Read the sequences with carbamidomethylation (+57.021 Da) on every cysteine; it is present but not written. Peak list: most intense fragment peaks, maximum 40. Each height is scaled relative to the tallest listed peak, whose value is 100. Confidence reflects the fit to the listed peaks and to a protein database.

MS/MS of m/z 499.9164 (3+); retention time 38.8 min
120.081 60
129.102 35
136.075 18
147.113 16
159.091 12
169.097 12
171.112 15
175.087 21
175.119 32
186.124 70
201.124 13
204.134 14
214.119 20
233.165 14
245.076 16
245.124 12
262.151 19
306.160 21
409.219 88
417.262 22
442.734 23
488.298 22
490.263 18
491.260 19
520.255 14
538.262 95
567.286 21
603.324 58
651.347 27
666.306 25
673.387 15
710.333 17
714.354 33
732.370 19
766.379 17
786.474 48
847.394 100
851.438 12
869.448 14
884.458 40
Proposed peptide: RIFADEDLEFSR (0.99)
Mass error: +0.9 ppm | Bonds covered: 9 of 11 | Organism: Psylliodes chrysocephalus | Measured neutral mass: 1496.727 Da | Termini: one end was not made by the enzyme | Order not shown by the fragments: R1-F3
Peak assignments:
120.081 → imm. F
175.119 → y1
245.076 → int DE
245.124 → y2-NH3
262.151 → y2
409.219 → y3
417.262 → b3
488.298 → b4
520.255 → y4-H2O
538.262 → y4
603.324 → b5
651.347 → y5
714.354 → b6-H2O
732.370 → b6
766.379 → y6
847.394 → b7

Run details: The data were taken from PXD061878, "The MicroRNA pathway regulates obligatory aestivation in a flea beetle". Sample: Psylliodes chrysocephalus. Experimental condition: material: whole body, adult females (pool of 4). Enzyme: trypsin. MS/MS on Q Exactive, fragmentation by HCD.